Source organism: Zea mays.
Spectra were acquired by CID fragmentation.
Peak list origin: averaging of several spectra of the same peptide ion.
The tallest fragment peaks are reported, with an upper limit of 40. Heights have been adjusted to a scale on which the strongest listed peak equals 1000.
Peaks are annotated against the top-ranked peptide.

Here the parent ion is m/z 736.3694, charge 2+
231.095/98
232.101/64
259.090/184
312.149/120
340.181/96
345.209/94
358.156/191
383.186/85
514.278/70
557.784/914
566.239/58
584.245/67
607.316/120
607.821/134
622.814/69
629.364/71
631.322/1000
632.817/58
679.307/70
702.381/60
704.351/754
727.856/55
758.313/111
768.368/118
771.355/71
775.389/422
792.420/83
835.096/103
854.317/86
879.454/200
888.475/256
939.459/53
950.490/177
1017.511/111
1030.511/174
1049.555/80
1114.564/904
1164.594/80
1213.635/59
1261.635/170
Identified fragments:
y3	345.209
y6	704.351
y7	775.389
y8	888.475
y9	1017.511
y10	1114.564
y10(2+)	557.784
y11	1213.635
b2	259.090
b3	358.156
b5	584.245
b7	768.368
b5-18	566.239
a2	231.095
precursor-17(2+)	727.856
internal PEL	340.181
Plausible peptides: {"EEVPELAPFDPTK": 0.99}
Modified residues: none
Chemical formula: C67H102N14O23
Monoisotopic mass: 1470.7242 Da
Intensity explained: 57%
Bond coverage: 7 of 12